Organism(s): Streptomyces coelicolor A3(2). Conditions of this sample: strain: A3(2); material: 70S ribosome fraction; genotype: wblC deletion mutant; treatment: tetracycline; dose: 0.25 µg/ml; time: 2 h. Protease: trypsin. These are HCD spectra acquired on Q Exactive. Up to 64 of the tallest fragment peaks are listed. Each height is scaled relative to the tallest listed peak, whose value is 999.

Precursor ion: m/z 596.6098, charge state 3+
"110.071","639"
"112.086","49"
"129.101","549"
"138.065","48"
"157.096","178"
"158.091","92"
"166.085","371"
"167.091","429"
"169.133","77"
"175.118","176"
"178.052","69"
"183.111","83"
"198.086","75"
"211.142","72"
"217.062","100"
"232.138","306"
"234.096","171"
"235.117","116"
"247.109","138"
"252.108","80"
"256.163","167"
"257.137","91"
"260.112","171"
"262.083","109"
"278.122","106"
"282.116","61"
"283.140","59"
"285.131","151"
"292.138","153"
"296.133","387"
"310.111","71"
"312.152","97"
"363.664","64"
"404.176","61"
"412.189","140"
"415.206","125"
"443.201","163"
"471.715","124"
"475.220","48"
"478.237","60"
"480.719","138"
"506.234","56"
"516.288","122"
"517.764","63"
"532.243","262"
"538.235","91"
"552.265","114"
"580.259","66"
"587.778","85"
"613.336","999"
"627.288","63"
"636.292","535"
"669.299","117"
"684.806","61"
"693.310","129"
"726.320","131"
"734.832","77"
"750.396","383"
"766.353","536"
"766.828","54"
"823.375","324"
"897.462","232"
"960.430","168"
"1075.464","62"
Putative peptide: GVVM(+15.99)NPVDHPH(+57.02)GGGEGR, more likely than not, 70% / none of these, less likely, 30%
Observed mass: 1786.808 Da
Assignments: 110.071 -> imm H, 112.086 -> imm R-NH3, 129.101 -> a2, 157.096 -> b2, 158.091 -> y1-NH3, 175.118 -> y1, 232.138 -> y2, 235.117 -> int. HP, 247.109 -> int. VM(+15.99), 252.108 -> int. H(+57.02)G, 256.163 -> b3, 262.083 -> int. M(+15.99)N, 292.138 -> int. PH(+57.02), 312.152 -> int. PVD, 363.664 -> y7(2+), 412.189 -> y8(2+), 471.715 -> y9-H2O(2+), 475.220 -> y5, 480.719 -> y9(2+), 532.243 -> y6, 538.235 -> y10(2+), 627.288 -> y12-H2O(2+), 636.292 -> y12(2+), 684.806 -> y13-NH3(2+), 693.310 -> y13(2+), 726.320 -> y7, 734.832 -> y14-CH4SO(2+), 766.828 -> y14(2+), 823.375 -> y8, 960.430 -> y9, 1075.464 -> y10